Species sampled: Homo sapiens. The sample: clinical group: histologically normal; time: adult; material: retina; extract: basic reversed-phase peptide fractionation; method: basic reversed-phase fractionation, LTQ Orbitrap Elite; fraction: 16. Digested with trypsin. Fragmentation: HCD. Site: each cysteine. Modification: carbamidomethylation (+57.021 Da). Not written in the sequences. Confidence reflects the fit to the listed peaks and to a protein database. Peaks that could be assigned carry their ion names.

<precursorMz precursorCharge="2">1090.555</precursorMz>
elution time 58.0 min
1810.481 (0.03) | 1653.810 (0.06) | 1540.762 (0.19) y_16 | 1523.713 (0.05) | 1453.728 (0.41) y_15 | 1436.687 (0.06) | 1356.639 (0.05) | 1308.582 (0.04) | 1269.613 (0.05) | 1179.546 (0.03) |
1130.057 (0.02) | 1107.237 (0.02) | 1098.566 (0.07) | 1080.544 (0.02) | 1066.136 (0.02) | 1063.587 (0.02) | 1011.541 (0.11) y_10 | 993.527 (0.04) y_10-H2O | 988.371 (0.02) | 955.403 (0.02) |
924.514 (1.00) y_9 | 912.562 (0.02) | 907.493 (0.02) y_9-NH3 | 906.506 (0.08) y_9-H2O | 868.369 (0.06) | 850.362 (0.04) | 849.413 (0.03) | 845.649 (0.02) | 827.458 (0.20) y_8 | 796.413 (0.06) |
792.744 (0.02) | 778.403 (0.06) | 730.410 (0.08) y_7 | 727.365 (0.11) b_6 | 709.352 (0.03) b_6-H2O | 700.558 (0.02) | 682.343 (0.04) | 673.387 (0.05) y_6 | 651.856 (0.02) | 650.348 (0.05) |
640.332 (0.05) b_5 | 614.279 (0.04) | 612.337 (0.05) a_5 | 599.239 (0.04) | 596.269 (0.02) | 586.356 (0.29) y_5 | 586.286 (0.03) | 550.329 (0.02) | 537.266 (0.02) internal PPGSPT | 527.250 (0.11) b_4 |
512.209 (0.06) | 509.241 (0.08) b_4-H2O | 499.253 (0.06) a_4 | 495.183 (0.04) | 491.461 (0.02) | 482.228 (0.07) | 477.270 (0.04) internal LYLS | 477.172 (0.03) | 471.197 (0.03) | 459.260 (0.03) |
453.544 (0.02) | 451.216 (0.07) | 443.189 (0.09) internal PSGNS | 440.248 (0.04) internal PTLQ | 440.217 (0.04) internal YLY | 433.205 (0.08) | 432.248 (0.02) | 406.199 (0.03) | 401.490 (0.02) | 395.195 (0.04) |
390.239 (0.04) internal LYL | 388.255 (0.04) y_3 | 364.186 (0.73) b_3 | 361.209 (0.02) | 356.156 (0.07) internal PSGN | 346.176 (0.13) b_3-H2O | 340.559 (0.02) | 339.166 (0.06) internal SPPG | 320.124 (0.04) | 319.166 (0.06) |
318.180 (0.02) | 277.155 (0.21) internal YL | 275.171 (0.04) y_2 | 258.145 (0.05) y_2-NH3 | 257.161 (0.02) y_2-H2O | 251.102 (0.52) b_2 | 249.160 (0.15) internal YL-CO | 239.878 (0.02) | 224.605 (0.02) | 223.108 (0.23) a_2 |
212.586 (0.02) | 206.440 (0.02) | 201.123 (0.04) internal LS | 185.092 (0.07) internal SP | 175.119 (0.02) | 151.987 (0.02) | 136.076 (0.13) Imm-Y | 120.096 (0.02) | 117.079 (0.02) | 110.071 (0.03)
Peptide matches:
1. SYLYLSPSGNSSPPGSPTLQK (confidence 90%)
Mods: none | Chemical formula: C97H150N24O33 | Theoretical neutral mass: 2179.0797 Da | Protein match: Tumor protein D52 (TPD52, P55327) | Protein positions: 25-45 | Measured neutral mass: 2179.095 Da | Residues the ladder does not order: S1-Y2, P7-S11, P17-T18, Q20-K21